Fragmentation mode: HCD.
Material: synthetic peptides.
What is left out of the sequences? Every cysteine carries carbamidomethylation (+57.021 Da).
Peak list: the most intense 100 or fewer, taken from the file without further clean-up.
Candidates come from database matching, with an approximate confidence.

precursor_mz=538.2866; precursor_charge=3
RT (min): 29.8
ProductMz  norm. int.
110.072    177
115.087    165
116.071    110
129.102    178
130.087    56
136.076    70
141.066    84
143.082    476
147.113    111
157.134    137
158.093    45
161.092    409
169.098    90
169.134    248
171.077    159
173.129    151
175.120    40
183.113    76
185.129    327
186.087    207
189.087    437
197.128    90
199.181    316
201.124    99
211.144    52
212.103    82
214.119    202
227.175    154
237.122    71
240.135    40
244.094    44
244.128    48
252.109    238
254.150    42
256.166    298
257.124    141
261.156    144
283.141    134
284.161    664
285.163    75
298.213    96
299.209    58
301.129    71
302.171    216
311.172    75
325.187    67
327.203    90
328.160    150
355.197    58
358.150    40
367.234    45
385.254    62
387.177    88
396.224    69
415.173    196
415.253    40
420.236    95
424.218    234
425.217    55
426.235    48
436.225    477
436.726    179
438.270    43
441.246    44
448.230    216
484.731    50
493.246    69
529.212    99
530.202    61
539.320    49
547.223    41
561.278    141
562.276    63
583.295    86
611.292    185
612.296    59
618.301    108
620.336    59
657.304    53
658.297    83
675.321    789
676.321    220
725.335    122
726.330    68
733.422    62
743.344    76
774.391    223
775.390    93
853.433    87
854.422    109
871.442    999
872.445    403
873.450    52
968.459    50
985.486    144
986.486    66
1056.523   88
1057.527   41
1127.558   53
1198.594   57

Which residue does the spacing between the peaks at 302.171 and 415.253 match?
The step is 113.082; leucine or isoleucine (L/I) has residue mass 113.084 and matches it.

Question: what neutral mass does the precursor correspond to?
1611.838 Da [(m/z − 1.00728) × 3].

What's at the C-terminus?
The residue is lysine (K).

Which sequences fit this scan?
TSIIAAANPVGGHYNK - 99%

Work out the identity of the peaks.
110.07 Imm-H, 115.09 internal AA-CO, 129.10 y1-H2O, 130.09 y1-NH3, 136.08 Imm-Y, 143.08 internal AA, 147.11 y1, 157.13 internal IA-CO, 158.09 internal AN-CO, 161.09 a2, 169.13 internal PV-CO, 171.08 b2-H2O, 173.13 internal SI-CO, 183.11 internal SI-H2O, 185.13 internal IA, 186.09 internal AN, 189.09 b2, 197.13 internal PV, 199.18 internal II-CO, 201.12 internal SI, 212.10 internal NP, 214.12 internal AAA, 227.18 internal II, 244.13 y2-NH3, 252.11 internal GGH, 254.15 internal PVG, 256.17 internal IAA, 257.12 internal AAN, 261.16 y2, 283.14 internal ANP, 284.16 b3-H2O, 285.16 b3-H2O 13C, 298.21 internal IIA, 301.13 internal HY, 302.17 b3, 311.17 internal NPV, 327.20 internal IAAA, 328.16 internal AAAN, 358.15 internal GHY, 415.17 internal HYN, 415.25 b4, 424.22 y3, 436.23 y8 2+, 436.73 y8 2+ 13C, 448.23 internal PVGGH, 484.73 y9-NH3 2+, 493.25 y9 2+, 561.28 y4, 562.28 y4 13C, 611.29 internal PVGGHY, 612.30 internal PVGGHY 13C, 618.30 y5, 658.30 y6-NH3, 675.32 y6, 676.32 y6 13C, 774.39 y7, 775.39 y7 13C, 854.42 y8-NH3, 871.44 y8, 872.45 y8 13C, 873.45 y8 13C2, 968.46 y9-NH3, 985.49 y9, 986.49 y9 13C, 1056.52 y10, 1057.53 y10 13C, 1127.56 y11, 1198.59 y12

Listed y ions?
y1, y2, y3, y4, y5, y6, y7, y8, y9, y10, y11 and y12.